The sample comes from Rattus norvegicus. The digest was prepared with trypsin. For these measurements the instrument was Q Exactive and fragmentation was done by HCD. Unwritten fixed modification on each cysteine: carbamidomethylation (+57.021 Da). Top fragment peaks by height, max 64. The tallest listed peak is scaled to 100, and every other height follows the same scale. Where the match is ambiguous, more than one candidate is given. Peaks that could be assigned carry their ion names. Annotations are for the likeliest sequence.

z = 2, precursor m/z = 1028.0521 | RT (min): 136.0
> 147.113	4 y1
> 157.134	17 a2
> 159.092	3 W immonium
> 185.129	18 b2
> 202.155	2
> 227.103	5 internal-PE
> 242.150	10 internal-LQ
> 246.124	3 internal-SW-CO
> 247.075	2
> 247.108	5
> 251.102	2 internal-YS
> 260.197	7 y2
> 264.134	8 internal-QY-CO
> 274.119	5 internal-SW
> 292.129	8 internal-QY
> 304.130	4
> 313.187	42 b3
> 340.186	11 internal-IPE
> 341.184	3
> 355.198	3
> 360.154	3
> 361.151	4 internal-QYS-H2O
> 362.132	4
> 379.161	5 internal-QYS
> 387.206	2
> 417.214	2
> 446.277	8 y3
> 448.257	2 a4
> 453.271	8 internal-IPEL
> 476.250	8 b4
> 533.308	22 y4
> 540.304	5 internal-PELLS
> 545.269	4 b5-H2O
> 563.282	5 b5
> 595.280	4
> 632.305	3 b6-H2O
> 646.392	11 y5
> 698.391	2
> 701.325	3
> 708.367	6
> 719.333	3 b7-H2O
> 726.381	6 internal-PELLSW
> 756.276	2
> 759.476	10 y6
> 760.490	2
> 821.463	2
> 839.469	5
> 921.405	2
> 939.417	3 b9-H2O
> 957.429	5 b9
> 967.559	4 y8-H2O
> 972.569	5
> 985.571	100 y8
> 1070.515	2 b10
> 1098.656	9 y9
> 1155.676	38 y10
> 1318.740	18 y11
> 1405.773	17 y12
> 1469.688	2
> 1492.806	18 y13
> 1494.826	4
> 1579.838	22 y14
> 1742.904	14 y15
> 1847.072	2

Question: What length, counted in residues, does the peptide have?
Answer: 18 residues in total.

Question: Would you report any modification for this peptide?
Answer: No, none.

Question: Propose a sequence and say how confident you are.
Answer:
#1 ALQYSSSYGIPELLSWLK (90%)